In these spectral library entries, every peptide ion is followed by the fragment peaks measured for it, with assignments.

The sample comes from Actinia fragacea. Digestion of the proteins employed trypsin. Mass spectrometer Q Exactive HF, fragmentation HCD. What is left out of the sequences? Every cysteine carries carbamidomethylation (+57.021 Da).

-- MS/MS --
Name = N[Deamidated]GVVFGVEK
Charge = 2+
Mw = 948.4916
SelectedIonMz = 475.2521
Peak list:
• 579.311, 100 = y5
• 678.379, 98 = y6
• 120.081, 65 = immonium F
• 272.123, 44 = b3
• 432.243, 42 = y4
• 129.102, 36 = y1-H2O
• 201.123, 35 = VE-CO internal
• 244.128, 34 = a3
• 147.112, 29 = y1
• 276.154, 28 = y2
• 136.075, 25
• 258.144, 24 = y2-H2O
• 173.055, 22 = b2
• 110.071, 22
• 304.164, 21 = VFG internal
• 226.118, 19
• 227.102, 16
• 175.118, 16
• 720.376, 15
• 262.138, 15
• 171.149, 14 = VV-CO internal
• 130.086, 14 = y1-NH3
• 219.148, 13 = VF-CO internal
• 375.217, 13
• 145.060, 13 = a2
• 159.091, 12
• 433.206, 11 = FGVE internal
• 777.446, 11 = y7
• 561.300, 10 = y5-H2O
• 647.367, 10
• 343.196, 10 = a4
• 229.117, 10 = VE internal
• 736.374, 10
• 102.055, 10 = immonium E
• 247.143, 9 = VF internal
• 173.128, 9
• 157.097, 9 = GV internal
• 240.133, 9
• 834.468, 9 = y8
• 104.053, 7
• 193.097, 7
• 703.397, 6
• 689.366, 6
• 177.102, 6 = FG-CO internal
• 403.231, 6 = GVVF internal
• 143.117, 6
• 215.138, 6
• 728.411, 6
• 101.071, 6
• 341.180, 5
• 760.453, 5
• 205.096, 5 = FG internal
• 199.143, 5 = VV internal
• 260.196, 5
• 371.191, 5 = b4
• 116.070, 5
• 197.128, 4
• 500.298, 4
• 226.154, 4
• 169.133, 4
• 331.167, 4
• 210.070, 4
• 621.347, 4
• 105.066, 4
Confidence: near certain, 99%

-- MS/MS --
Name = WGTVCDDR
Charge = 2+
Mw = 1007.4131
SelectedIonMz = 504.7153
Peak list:
• 159.092, 100 = immonium W
• 822.340, 89 = y7
• 170.060, 74
• 290.146, 62 = y2
• 175.119, 51 = y1
• 565.203, 46 = y4
• 129.103, 37
• 664.271, 34 = y5
• 765.318, 32 = y6
• 185.165, 32
• 130.065, 30
• 797.360, 29
• 173.129, 27
• 132.081, 27
• 694.264, 27
• 136.076, 27
• 227.082, 22
• 894.379, 22
• 807.348, 18
• 693.262, 16
• 147.113, 16
• 201.124, 16
• 133.043, 14 = immonium C(cam)
• 804.327, 14 = y7-H2O
• 244.108, 14 = b2
• 522.216, 13
• 301.137, 13
• 289.137, 13
• 217.105, 13
• 310.119, 12
• 110.072, 12
• 102.055, 12
• 509.273, 11
• 345.156, 11 = b3
• 487.195, 11
• 637.329, 11
• 752.357, 10
• 877.348, 10
• 521.212, 10
• 120.081, 10
• 187.145, 10
• 130.087, 9
• 129.066, 9
• 405.174, 9 = y3
• 328.129, 9
• 282.124, 9
• 199.087, 9
• 373.169, 9
• 159.077, 8
• 101.071, 8
• 229.105, 8
• 272.111, 8
• 213.160, 8
• 548.175, 7 = y4-NH3
• 305.182, 7
• 522.304, 7
• 256.108, 7
• 244.166, 7
• 158.093, 7 = y1-NH3
• 359.241, 6
• 240.134, 6
• 183.113, 6
• 240.098, 6
• 313.136, 6
Confidence: near certain, 99%

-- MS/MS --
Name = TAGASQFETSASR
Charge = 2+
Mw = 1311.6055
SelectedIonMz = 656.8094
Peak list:
• 171.077, 100
• 1037.489, 58
• 244.166, 52
• 797.378, 48 = y7
• 246.156, 47
• 1012.469, 44 = y9
• 230.114, 36 = b3
• 145.097, 35 = a2
• 129.103, 33
• 650.309, 30 = y6
• 1140.521, 29 = y11
• 604.281, 28
• 173.092, 26 = b2
• 136.076, 22
• 521.268, 19 = y5
• 175.119, 18 = y1
• 110.072, 17
• 745.385, 17
• 925.438, 17 = y8
• 101.071, 16 = immonium Q
• 781.380, 15
• 147.113, 15
• 648.752, 14
• 216.098, 13 = GAS internal
• 899.457, 13
• 874.421, 12
• 306.145, 12
• 1095.448, 12
• 334.140, 11
• 303.792, 11
• 212.103, 10 = b3-H2O
• 282.182, 10
• 235.145, 10
• 201.124, 9
• 227.103, 9
• 129.066, 9
• 420.221, 8 = y4
• 130.087, 8
• 244.093, 8
• 273.156, 7 = a4
• 491.751, 7
• 326.147, 7
• 155.082, 7 = b2-H2O
• 1083.500, 7 = y10
• 120.081, 7 = immonium F
• 618.841, 7
• 301.152, 7 = b4
• 907.422, 7 = y8-H2O
• 126.055, 7
• 263.139, 7
• 209.140, 7
• 545.304, 6
• 674.349, 6
• 300.192, 6
• 173.129, 6
• 159.077, 6
• 1068.502, 6
• 256.130, 6
• 260.197, 6
• 138.055, 5
• 450.236, 5
• 127.087, 5
• 243.109, 5
• 283.140, 5 = b4-H2O
Confidence: near certain, 99%

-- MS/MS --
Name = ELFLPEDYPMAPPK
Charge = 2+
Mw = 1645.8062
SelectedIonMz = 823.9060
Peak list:
• 120.080, 100 = immonium F
• 1144.529, 99 = y10
• 243.133, 98 = b2
• 341.217, 80 = y3
• 390.201, 58 = b3
• 534.310, 39
• 263.138, 36
• 215.138, 32 = a2
• 804.320, 28
• 572.767, 28 = y10++
• 420.221, 27
• 136.075, 27 = immonium Y
• 307.138, 26
• 640.346, 23 = y6
• 372.190, 17 = b3-H2O
• 803.412, 17 = y7
• 571.278, 16
• 229.117, 14
• 244.164, 14 = y2
• 233.164, 13 = LF-CO internal
• 129.102, 13 = y1-H2O
• 533.304, 13
• 303.784, 13
• 505.189, 13 = PEDY internal
• 227.101, 11 = PE internal
• 776.321, 11
• 918.429, 11 = y8
• 983.474, 10
• 392.180, 10
• 159.091, 10
• 344.195, 10
• 262.150, 9
• 595.250, 9
• 318.179, 9
• 201.123, 9
• 941.533, 9
• 342.128, 8 = PED internal
• 147.112, 8 = y1
• 814.447, 8
• 225.122, 8 = b2-H2O
• 208.071, 8
• 562.282, 7
• 110.071, 7
• 261.158, 7 = LF internal
• 197.128, 7
• 300.155, 7
• 243.147, 7
• 1257.605, 7 = y11
• 350.168, 7
• 101.071, 6
• 1047.476, 6 = y9
• 235.106, 6
• 804.401, 6
• 277.153, 6
• 710.351, 6
• 495.228, 6
• 300.136, 6 = PMA internal
• 226.117, 6
• 721.354, 6
• 249.159, 6
• 372.223, 6
• 245.076, 5 = ED internal
• 450.204, 5
• 212.102, 5
Confidence: near certain, 99%